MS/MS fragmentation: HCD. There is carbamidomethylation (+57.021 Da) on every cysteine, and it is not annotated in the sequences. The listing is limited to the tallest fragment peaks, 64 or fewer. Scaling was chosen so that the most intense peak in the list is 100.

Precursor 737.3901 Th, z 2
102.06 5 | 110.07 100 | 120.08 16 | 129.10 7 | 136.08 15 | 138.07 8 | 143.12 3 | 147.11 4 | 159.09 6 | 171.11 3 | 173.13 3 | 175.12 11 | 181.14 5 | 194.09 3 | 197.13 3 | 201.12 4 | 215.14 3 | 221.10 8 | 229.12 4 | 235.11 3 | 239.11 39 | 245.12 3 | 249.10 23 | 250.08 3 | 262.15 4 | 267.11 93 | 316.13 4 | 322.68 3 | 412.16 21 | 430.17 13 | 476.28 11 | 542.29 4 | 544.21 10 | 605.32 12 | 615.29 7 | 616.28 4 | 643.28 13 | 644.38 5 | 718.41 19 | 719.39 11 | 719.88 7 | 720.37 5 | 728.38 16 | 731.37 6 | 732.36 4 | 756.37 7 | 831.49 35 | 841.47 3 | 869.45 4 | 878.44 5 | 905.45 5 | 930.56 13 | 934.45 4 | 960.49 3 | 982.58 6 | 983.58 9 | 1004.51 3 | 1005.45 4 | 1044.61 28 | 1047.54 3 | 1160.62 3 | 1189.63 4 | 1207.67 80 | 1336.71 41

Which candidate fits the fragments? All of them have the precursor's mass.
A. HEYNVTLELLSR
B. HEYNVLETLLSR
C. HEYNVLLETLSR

Which one? C, HEYNVLLETLSR.

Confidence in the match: firm
Interpreted peaks: immonium H 110.07, b2 267.11, y10 1207.67, y11 1336.71, a2 239.11, y7 831.49, y9 1044.61, b2-H2O 249.10, b3-H2O 412.16, y6 718.41, prec-H2O^2 728.38, immonium Y 136.08, b3 430.17, b5 643.28, y8 930.56, y5 605.32, y1 175.12, y4 476.28, b4 544.21, b6 756.37, a5 615.29, immonium E 102.06, y2 262.15, int. LS 201.12, b7 869.45, y2-NH3 245.12, int. TL-H2O 197.13, int. TL 215.14, int. LS-CO 173.13